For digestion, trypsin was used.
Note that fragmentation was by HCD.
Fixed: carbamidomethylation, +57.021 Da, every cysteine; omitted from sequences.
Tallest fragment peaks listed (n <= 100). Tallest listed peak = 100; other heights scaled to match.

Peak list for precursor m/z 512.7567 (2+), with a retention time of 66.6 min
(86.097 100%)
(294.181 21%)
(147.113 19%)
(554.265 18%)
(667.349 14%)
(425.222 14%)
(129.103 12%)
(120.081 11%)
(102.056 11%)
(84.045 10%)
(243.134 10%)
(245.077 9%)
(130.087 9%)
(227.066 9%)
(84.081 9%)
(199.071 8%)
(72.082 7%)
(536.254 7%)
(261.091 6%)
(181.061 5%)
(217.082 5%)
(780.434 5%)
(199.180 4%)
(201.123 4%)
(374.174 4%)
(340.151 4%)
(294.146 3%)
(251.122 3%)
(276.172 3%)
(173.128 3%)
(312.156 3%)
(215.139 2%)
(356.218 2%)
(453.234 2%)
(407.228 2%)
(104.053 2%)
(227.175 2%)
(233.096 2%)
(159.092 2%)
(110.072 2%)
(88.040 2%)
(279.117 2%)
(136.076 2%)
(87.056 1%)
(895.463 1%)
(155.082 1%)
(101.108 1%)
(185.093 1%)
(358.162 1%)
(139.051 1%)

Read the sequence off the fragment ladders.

The neutral mass calculated from the precursor m/z 512.7567 and charge 2+ is 1023.499 Da.

Beginning at water plus a proton (19.018), read the y ions from the C-terminus:
y1 147.113: +128.095 = K
y2 294.181: +147.068 = F
y3 425.222: +131.041 = M
y4 554.265: +129.043 = E
y5 667.349: +113.084 = L/I
y6 780.434: +113.085 = L/I
y7 895.463: +115.029 = D
From the end of the y ladder to the whole peptide (MH+): 129.04 = E

b series, read from the N-terminus, beginning at a proton (1.007):
b2 245.077: +244.070 = a mass that would fit D + E, or M(+15.99) + P
b3 358.162: +113.085 = L/I

Result: EDLLEMFK, 1023.495 Da (calculated). Note that the steps do not separate L from I.

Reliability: 0.99
What each peak is: 147.113 = y1, 294.181 = y2, 425.222 = y3, 554.265 = y4, 667.349 = y5, 780.434 = y6, 895.463 = y7, 245.077 = b2, 358.162 = b3, 129.103 = y1-H2O, 130.087 = y1-NH3, 276.172 = y2-H2O, 536.254 = y4-H2O, 227.066 = b2-H2O, 340.151 = b3-H2O, 453.234 = b4-H2O, 102.056 = a1, 217.082 = a2, 199.180 = internal LL-CO, 215.139 = internal LE-CO, 227.175 = internal LL, 233.096 = internal EM-CO, 243.134 = internal LE, 251.122 = internal MF-CO, 261.091 = internal EM, 279.117 = internal MF, 356.218 = internal LLE, 374.174 = internal LEM, 84.045 = immonium E-H2O, 84.081 = immonium K-NH3, 86.097 = immonium L/I, 88.040 = immonium D, 101.108 = immonium K, 104.053 = immonium M, 120.081 = immonium F